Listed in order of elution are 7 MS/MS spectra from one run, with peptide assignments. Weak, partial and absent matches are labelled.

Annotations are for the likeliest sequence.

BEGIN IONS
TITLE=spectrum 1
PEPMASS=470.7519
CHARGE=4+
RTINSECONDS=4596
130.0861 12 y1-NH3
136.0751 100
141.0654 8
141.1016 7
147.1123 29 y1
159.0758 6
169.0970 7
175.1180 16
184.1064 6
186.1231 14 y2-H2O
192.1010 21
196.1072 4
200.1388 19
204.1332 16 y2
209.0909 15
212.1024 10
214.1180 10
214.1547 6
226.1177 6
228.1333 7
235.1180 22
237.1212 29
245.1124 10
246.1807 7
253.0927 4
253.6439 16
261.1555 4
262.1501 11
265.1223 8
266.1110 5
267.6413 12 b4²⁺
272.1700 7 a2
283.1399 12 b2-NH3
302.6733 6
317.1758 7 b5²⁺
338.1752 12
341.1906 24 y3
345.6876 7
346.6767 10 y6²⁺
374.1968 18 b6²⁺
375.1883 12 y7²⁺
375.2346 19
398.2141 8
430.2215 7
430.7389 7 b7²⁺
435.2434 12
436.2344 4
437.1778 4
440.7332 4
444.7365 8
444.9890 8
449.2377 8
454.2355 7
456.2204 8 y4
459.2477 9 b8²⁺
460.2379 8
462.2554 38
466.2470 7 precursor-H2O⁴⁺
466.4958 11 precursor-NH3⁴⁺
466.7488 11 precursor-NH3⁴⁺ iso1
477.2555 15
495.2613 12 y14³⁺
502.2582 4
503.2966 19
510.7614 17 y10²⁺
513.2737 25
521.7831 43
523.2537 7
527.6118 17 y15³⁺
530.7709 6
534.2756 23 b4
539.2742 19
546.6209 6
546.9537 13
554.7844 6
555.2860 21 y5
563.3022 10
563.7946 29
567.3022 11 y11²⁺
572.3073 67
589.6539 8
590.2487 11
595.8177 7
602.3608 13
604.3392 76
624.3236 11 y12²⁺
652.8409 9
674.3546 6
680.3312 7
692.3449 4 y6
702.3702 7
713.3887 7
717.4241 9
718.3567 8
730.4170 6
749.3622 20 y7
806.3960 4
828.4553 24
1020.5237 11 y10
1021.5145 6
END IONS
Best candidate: (+57.02)-NKPHVNIGTIGHVDHGK
P(correct): 25%
Competing matches: NK(+57.02)PHVNIGTIGHVDHGK 25%; NKPH(+57.02)VNIGTIGHVDHGK 20%
Same sequence; the site is what is uncertain.

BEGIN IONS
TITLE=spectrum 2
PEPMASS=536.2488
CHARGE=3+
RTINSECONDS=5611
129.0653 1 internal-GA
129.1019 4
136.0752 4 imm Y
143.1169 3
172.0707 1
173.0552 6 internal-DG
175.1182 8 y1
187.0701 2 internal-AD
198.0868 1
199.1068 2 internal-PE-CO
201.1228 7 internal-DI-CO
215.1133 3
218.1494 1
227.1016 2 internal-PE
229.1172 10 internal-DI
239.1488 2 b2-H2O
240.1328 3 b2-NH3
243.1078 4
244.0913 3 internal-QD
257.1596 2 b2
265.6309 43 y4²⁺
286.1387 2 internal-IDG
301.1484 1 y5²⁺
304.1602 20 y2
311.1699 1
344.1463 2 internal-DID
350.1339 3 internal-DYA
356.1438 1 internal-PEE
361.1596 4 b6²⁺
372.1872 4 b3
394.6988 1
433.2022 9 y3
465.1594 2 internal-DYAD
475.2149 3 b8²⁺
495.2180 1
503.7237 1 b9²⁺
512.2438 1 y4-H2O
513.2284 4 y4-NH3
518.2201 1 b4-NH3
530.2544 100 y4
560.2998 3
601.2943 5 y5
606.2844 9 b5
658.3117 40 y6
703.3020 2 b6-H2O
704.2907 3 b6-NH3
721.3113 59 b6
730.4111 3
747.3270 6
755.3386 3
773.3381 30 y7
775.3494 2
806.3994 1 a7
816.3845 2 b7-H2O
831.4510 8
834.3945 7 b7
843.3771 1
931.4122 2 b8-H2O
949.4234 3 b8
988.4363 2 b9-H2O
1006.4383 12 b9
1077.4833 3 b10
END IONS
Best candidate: KQDYADIDGAPEER
P(correct): 99%

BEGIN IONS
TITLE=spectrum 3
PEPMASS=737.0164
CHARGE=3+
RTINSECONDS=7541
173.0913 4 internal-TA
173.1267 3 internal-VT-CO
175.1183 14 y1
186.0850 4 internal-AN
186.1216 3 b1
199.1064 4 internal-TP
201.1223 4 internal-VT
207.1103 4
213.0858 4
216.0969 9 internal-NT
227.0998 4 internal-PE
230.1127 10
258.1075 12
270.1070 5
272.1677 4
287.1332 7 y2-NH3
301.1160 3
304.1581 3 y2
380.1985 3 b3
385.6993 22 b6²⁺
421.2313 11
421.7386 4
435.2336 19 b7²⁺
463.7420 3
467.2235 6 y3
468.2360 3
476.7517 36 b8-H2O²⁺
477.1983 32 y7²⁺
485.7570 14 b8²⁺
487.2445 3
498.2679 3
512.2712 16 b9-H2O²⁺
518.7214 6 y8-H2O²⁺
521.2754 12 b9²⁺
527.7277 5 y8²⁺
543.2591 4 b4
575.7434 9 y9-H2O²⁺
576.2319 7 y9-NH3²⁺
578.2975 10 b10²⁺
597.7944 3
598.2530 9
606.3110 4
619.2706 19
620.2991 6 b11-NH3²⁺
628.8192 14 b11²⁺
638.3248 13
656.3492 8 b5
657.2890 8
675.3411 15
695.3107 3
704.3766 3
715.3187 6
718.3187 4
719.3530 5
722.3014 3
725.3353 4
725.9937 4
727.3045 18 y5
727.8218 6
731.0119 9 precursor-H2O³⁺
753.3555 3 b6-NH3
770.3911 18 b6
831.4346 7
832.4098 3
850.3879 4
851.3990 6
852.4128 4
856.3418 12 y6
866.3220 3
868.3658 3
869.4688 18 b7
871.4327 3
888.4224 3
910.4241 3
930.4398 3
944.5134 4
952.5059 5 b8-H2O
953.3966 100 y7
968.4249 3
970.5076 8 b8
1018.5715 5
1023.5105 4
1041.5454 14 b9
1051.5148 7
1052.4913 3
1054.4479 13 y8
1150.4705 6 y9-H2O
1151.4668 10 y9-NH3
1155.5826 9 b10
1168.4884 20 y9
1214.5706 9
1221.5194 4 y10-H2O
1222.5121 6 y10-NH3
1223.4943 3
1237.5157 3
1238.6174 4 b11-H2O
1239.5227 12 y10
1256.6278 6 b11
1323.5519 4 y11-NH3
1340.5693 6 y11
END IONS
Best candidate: (+57.02)-KGHYLNVTANTPEEMYER
P(correct): 60%
Competing matches: K(+57.02)GHYLNVTANTPEEMYER 10%
Same sequence; the site is what is uncertain.

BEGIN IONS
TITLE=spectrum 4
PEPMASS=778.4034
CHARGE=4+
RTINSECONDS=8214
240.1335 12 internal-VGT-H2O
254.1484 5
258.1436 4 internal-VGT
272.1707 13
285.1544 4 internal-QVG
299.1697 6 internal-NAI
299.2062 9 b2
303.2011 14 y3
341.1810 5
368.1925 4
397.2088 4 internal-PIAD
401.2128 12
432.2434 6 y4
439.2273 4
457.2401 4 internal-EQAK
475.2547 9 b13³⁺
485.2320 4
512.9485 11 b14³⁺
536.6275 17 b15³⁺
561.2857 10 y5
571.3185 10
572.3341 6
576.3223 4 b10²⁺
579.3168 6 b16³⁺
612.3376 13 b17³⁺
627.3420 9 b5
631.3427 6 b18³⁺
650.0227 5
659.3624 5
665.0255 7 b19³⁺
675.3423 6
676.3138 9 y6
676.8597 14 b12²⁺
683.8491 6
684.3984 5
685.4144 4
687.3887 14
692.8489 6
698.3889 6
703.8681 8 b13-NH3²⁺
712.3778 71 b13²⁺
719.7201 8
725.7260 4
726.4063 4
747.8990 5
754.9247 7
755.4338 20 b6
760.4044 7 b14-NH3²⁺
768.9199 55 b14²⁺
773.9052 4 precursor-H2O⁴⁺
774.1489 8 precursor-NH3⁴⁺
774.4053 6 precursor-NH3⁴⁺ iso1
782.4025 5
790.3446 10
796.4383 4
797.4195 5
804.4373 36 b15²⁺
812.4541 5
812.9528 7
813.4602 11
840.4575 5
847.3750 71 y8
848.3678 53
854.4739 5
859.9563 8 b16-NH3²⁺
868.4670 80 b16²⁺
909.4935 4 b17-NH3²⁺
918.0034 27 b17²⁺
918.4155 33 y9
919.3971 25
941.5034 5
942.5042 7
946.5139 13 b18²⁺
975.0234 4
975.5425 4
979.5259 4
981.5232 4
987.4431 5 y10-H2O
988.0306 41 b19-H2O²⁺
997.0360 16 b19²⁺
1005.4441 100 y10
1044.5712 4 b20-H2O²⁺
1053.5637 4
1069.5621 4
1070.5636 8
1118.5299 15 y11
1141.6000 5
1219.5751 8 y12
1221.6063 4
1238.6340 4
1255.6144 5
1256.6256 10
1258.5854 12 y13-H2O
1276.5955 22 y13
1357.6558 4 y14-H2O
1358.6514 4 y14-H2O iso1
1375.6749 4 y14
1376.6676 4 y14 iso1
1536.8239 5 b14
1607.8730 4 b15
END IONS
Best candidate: IK(+57.02)EQAKPIADSNAIAQVGTISAGNDEEVGK
P(correct): 65%

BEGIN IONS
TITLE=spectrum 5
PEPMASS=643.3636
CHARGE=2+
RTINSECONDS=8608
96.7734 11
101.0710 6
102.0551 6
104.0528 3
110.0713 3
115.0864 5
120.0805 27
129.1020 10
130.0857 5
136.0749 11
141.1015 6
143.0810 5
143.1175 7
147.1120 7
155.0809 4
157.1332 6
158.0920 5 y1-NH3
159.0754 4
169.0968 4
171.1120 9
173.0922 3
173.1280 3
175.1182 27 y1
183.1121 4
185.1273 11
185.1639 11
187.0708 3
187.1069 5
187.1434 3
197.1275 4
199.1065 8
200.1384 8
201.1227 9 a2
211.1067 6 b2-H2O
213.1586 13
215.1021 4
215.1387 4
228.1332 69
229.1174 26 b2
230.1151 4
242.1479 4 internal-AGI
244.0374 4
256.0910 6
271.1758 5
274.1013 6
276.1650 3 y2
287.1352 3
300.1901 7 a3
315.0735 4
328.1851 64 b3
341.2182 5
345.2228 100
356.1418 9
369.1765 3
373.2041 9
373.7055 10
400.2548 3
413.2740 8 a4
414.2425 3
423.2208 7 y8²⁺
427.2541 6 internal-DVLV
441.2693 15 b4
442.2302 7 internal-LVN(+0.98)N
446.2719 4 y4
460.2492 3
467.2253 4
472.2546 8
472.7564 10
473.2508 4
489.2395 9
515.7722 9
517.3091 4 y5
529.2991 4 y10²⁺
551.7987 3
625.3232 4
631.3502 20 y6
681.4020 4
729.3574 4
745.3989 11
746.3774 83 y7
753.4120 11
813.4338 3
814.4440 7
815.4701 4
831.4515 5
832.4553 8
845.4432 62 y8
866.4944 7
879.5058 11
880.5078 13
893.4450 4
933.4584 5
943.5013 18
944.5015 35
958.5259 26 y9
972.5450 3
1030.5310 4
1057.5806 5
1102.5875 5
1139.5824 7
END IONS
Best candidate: LDVLVN(+0.98)NAGITR
P(correct): 90%

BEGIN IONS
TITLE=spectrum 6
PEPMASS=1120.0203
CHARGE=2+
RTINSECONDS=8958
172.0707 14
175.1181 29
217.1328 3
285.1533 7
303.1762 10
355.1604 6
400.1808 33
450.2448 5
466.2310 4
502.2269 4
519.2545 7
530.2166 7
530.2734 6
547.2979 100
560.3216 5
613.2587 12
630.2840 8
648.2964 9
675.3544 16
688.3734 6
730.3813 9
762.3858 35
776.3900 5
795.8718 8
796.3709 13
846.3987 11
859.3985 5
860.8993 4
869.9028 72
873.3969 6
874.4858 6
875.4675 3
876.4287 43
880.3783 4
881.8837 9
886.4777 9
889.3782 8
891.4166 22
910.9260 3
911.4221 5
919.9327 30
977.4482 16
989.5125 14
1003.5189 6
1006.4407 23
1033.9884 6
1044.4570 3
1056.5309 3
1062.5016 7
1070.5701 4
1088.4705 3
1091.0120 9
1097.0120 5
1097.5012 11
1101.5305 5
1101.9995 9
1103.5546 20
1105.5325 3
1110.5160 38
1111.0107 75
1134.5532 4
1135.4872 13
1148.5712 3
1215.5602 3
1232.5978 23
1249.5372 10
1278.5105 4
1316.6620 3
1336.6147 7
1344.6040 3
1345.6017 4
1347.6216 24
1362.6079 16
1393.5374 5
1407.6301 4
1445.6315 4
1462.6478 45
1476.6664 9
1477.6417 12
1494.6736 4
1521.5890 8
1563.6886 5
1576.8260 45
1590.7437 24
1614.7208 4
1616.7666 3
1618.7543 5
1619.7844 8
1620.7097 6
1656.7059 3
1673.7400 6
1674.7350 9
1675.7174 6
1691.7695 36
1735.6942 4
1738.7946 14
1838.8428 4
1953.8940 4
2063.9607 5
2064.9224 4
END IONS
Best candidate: unknown

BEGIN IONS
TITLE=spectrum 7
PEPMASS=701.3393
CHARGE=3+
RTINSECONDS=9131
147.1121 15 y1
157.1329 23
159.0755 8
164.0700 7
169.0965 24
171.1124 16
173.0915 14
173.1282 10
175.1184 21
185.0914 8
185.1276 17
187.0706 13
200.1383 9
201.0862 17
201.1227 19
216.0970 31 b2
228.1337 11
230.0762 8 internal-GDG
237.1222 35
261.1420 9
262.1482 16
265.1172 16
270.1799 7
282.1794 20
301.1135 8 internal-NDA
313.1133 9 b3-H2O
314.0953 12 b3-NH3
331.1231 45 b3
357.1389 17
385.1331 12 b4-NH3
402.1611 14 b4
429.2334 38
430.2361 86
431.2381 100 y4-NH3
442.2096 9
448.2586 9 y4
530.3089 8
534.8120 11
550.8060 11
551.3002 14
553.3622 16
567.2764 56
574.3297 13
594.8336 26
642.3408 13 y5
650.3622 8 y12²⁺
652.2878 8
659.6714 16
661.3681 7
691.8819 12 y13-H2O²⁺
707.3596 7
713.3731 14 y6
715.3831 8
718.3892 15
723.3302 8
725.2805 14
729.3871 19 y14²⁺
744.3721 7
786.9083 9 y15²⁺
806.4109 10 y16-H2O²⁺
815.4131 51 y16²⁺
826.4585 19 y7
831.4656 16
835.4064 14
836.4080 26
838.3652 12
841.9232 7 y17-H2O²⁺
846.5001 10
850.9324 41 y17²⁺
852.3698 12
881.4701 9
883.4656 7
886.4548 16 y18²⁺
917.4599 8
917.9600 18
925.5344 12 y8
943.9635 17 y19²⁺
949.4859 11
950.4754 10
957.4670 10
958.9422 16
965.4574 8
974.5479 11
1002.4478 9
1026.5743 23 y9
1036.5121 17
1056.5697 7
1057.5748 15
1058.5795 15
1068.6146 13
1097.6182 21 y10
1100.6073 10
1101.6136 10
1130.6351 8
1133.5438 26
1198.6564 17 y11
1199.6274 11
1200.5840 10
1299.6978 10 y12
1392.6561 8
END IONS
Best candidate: TNDAAGDGTTTATVLAH(+57.02)AMVK
P(correct): 85%

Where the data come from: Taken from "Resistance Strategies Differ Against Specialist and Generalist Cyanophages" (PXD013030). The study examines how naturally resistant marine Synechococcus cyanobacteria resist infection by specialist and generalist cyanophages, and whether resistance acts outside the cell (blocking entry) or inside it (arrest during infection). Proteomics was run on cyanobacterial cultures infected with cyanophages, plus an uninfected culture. Sample conditions: organism: Synechococcus; treatment: cyanophage infection. The digestion used trypsin. Mass spectrometer: Q Exactive. Fragmentation method: HCD.